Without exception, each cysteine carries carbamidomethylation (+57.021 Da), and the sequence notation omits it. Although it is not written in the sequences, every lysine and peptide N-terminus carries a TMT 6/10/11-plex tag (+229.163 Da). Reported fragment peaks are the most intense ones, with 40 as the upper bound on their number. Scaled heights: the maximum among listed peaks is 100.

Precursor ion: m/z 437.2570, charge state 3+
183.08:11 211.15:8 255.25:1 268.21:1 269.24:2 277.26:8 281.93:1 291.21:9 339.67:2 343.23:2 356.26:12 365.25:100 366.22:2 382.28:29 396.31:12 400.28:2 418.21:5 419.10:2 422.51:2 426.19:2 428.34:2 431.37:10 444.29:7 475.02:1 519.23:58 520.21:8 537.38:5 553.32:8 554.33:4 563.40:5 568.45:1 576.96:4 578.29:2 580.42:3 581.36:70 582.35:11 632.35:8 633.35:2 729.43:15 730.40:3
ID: LTHPITGWR
Reliability: firm
Modifications: only the fixed ones; Elemental formula: C58[13C]4H97N16[15N]O14; Mass error: -1.0 ppm; Matched intensity: 79%; Bond coverage: 6 of 8; Protein's organism: Homo sapiens; Observed mass: 1308.749 Da
Annotation:
291.21 → b3++
339.67 → b4++
343.23 → b1
356.26 → y6-H2O++
365.25 → y6++
396.31 → b5++
418.21 → y3
419.10 → y3 iso1
431.37 → p-H2O+++
444.29 → b2
519.23 → y4
520.21 → y4 iso1
553.32 → a3
563.40 → b3-H2O
581.36 → b3
582.35 → b3 iso1
632.35 → y5
633.35 → y5 iso1
729.43 → y6
730.40 → y6 iso1

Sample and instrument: The sample was prepared from Homo sapiens. Experimental condition: fraction: 18. The peptides result from digestion with trypsin. Acquired on Orbitrap Fusion Lumos with CID. Expect fragment mass errors of up to 0.5 m/z.